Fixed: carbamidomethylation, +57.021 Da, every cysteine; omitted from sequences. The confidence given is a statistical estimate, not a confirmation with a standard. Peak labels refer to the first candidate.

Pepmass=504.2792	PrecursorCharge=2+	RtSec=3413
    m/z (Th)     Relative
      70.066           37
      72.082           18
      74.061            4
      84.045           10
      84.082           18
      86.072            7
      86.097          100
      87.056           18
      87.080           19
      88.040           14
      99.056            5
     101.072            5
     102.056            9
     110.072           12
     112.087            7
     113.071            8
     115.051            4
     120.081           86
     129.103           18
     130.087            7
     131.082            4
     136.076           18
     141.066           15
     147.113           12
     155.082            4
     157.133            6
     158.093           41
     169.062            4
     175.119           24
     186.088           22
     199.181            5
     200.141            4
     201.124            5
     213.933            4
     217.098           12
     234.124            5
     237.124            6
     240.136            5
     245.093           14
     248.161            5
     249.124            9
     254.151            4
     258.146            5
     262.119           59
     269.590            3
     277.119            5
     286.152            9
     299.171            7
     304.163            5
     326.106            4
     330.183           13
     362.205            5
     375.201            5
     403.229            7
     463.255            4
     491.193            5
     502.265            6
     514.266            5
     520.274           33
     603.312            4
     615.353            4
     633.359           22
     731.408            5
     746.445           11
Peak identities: 74.061 (imm. T); 84.082 (imm. K-NH3); 86.097 (imm. L/I); 87.056 (imm. N); 120.081 (imm. F); 129.103 (y1-H2O+); 130.087 (y1-NH3+); 147.113 (y1+); 234.124 (a2+); 245.093 (b2-NH3+); 248.161 (y2+); 262.119 (b2+); 362.205 (y3+); 375.201 (b3+); 463.255 (y4+); 502.265 (y5-H2O+); 520.274 (y5+); 615.353 (y6-H2O+); 633.359 (y6+); 746.445 (y7+)
Interpretation: FNILGTNTK, probability 99%
Theoretical neutral mass: 1006.5447 Da
Matched intensity: 51%
Backbone bonds with an ion: 7 of 8
Residues the ladder does not order: F1-N2

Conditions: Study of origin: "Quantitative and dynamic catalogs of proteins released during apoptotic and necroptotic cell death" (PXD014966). Taxonomy: Homo sapiens. Sample details: time: 3 h; method: label-free. Digestion protease: trypsin. The method of fragmentation was HCD.